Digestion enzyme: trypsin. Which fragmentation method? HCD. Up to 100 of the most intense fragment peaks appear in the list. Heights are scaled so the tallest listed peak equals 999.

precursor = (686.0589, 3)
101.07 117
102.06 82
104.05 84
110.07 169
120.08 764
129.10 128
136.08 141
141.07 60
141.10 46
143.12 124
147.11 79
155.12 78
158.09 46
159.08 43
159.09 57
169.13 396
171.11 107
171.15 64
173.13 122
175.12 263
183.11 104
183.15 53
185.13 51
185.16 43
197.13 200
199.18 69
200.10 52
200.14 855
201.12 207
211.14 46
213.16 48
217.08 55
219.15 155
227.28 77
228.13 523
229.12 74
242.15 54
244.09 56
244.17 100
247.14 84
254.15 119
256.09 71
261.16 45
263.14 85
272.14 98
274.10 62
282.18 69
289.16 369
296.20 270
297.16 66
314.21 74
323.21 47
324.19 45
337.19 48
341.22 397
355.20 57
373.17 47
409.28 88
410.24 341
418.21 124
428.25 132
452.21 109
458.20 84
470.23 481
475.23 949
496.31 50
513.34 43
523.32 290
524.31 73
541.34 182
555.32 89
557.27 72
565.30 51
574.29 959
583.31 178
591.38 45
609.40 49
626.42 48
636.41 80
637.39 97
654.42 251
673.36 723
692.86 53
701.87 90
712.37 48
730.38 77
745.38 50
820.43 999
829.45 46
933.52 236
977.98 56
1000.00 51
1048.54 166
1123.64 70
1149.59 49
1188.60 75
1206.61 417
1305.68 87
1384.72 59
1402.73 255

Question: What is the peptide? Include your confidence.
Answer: NLLSLLPVGTDIFVVGENR
Probability: 0.90
Alternatives: -

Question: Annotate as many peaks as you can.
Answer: 102.06 is Imm-E, 120.08 is Imm-F, 141.07 is internal GT-H2O, 158.09 is y1-NH3, 159.08 is internal GT, 169.13 is internal PV-CO, 173.13 is internal LS-CO, 175.12 is y1, 183.11 is internal LS-H2O, 183.15 is internal LP-CO, 197.13 is internal PV, 200.14 is a2, 201.12 is internal LS, 211.14 is internal LP, 217.08 is internal TD, 219.15 is internal FV-CO, 228.13 is b2, 229.12 is internal DI, 244.09 is internal EN, 247.14 is internal FV, 254.15 is internal PVG, 256.09 is internal GTD-H2O, 261.16 is internal IF, 272.14 is y2-NH3, 274.10 is internal GTD, 289.16 is y2, 296.20 is internal LLS-H2O, 314.21 is internal LLS, 323.21 is b3-H2O, 324.19 is b3-NH3, 337.19 is y6²⁺, 341.22 is b3, 355.20 is internal PVGT, 373.17 is internal VGTD, 410.24 is b4-H2O, 418.21 is y3, 428.25 is b4, 458.20 is y4-NH3, 470.23 is internal PVGTD, 475.23 is y4, 513.34 is a5, 523.32 is b5-H2O, 524.31 is b5-NH3, 541.34 is b5, 557.27 is y5-NH3, 574.29 is y5, 583.31 is internal PVGTDI, 626.42 is a6, 636.41 is b6-H2O, 637.39 is b6-NH3, 654.42 is b6, 673.36 is y6, 692.86 is y13-H2O²⁺, 701.87 is y13²⁺, 820.43 is y7, 933.52 is y8, 1048.54 is y9, 1123.64 is b11, 1149.59 is y10, 1188.60 is y11-H2O, 1206.61 is y11, 1305.68 is y12, 1384.72 is y13-H2O, 1402.73 is y13

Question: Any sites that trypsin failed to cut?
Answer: No missed cleavages.

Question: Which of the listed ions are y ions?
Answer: y1, y2, y3, y4, y5, y6, y7, y8, y9, y10, y11, y12 and y13.

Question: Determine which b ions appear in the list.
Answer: b2, b3, b4, b5, b6 and b11.